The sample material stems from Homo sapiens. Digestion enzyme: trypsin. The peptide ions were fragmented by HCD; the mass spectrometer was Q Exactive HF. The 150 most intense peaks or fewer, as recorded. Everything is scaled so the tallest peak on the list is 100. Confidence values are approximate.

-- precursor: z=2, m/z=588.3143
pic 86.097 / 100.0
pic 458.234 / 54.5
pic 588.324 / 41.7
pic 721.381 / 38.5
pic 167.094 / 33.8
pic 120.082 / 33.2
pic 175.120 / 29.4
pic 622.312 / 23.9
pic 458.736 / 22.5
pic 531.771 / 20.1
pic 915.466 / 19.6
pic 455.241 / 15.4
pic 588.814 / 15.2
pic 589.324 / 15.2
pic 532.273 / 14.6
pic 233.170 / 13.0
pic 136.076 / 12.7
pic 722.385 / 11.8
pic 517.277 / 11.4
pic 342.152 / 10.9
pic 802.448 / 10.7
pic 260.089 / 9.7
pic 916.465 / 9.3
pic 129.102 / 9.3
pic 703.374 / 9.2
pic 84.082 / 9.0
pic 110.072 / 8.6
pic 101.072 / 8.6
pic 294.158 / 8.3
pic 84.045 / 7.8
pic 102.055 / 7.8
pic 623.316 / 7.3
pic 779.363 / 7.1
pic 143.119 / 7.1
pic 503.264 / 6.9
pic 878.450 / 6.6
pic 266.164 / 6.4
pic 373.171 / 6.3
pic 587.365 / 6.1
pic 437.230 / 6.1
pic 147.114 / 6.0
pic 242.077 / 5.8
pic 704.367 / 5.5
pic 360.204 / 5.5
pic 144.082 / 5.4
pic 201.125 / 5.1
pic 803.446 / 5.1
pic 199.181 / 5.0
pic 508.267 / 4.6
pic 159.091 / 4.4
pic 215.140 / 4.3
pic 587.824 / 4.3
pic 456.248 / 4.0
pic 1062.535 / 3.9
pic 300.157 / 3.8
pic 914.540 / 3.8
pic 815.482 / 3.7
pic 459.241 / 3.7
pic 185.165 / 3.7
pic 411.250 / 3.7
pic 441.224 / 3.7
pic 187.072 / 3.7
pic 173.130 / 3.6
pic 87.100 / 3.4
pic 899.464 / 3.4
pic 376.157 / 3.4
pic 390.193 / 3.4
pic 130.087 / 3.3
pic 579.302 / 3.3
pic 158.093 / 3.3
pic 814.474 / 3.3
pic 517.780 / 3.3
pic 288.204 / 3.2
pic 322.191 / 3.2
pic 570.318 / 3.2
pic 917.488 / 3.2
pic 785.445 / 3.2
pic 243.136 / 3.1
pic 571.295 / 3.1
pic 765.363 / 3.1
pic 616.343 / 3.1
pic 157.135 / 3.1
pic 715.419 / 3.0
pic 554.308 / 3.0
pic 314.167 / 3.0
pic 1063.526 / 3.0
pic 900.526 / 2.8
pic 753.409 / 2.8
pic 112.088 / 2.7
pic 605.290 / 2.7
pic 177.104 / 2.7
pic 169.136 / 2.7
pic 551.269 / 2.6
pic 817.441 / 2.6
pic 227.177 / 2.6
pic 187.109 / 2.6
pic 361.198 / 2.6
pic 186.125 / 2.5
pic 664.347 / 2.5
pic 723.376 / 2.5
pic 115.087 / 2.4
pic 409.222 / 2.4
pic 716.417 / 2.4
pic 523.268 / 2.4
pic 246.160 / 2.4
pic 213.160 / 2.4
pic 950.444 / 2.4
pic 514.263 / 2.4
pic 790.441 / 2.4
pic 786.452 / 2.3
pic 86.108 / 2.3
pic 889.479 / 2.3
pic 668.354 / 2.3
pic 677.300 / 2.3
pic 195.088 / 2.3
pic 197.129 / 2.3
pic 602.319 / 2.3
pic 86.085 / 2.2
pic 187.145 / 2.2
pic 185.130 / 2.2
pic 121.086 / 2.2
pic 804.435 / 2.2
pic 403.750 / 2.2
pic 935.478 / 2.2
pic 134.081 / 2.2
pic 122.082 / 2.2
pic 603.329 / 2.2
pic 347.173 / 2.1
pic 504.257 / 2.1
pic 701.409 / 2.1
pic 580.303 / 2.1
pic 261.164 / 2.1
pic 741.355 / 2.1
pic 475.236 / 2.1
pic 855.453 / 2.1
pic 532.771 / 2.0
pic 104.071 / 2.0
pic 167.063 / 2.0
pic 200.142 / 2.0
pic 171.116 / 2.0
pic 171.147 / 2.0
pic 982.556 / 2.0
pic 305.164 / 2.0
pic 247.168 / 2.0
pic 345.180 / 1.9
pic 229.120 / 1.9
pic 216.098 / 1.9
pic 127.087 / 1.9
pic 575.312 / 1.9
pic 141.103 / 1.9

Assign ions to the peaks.
- 175.120: y_1 +R
- 322.191: y_2 +F
- 508.267: y_3 +W
- 622.312: y_4 +N
- 721.381: y_5 +V
- 361.198: y_5 2+
- 915.466: y_6 +H[Carbamidomethyl]
- 458.234: y_6 2+
- 1062.535: y_7 +F
- 531.771: y_7 2+
- 261.164: b_2 +IF
- 455.241: b_3 +H[Carbamidomethyl]
- 554.308: b_4 +V
- 668.354: b_5 +N
- 158.093: y_1-NH3
- 305.164: y_2-NH3
- 605.290: y_4-NH3
- 704.367: y_5-NH3
- 437.230: b_3-H2O
- 233.170: a_2
- 579.302: p-H2O 2+
- 266.164: internal H[Carbamidomethyl]V-CO
- 294.158: internal H[Carbamidomethyl]V
- 441.224: internal FH[Carbamidomethyl]V
- 86.097: immonium L/I
- 110.072: immonium H
- 112.088: immonium R-NH3
- 120.082: immonium F
- 159.091: immonium W
- 87.100: immonium L/I M+1
- 121.086: immonium F M+1
- 456.248: b_3 M+1
- 458.736: y_6 2+ M+1
- 459.241: y_6 2+ M+2
- 532.273: y_7 2+ M+1
- 532.771: y_7 2+ M+2
- 623.316: y_4 M+1
- 722.385: y_5 M+1
- 916.465: y_6 M+1

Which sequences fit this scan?
IFH[Carbamidomethyl]VNWFR
Match probability: 0.90

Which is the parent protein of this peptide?
Phosphoenolpyruvate carboxykinase, cytosolic [GTP] (PCK1, P35558), residues 511 to 518 (other genes whose proteins hold it: 1).